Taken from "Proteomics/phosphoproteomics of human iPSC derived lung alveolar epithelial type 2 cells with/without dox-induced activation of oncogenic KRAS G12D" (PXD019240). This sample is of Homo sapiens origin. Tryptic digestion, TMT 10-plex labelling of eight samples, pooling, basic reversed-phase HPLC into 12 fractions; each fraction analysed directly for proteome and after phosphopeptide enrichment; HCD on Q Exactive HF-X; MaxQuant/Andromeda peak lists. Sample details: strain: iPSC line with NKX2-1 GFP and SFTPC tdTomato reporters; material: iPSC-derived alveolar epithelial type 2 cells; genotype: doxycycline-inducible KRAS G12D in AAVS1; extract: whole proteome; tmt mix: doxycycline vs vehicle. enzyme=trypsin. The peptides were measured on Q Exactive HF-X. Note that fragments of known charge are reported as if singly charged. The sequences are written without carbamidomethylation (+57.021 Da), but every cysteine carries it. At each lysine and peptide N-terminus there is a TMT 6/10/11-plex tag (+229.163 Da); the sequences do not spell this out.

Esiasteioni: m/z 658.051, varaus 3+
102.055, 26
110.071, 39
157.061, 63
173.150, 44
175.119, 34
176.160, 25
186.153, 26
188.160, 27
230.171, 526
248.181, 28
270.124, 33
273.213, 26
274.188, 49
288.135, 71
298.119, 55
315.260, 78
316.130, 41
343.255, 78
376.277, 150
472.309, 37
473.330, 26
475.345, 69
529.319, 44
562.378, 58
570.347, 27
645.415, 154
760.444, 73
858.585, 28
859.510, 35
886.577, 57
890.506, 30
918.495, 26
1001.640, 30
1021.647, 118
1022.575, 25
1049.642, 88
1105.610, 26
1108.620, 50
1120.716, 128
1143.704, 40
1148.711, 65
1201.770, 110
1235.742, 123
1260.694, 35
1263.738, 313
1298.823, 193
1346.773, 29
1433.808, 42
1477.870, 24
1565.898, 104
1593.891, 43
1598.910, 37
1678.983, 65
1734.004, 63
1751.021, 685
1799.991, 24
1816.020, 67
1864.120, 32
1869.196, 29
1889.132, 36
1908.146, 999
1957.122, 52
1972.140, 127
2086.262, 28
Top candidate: IGEKYVDM[+15.9949]SVK
Est. probability: 99%
Molecular formula: C80[13C]12H153N16[15N]3O25S
Monoisotopic mass: 1971.1319 Da
Intensity explained: 43%
Bond coverage: 9 of 10
Species: Homo sapiens
Precursor neutral mass: 1971.131 Da
Residues the ladder does not order: G2-E3
Peak identities: Imm-E at 102.055, tag ion at 230.171, a1 at 315.260, b1 at 343.255, y1 at 376.277, y2 at 475.345, b3 at 529.319, y3 at 562.378, y4-CH4SO at 645.415, y5-CH4SO at 760.444, a4 at 858.585, y6-CH4SO at 859.510, b4 at 886.577, a5 at 1021.647, y7-CH4SO at 1022.575, b5 at 1049.642, a6 at 1120.716, b6 at 1148.711, a7 at 1235.742, b7 at 1263.738, b8-CH4SO at 1346.773, b9-CH4SO at 1433.808, y10-CH4SO at 1565.898, precursor at 1972.140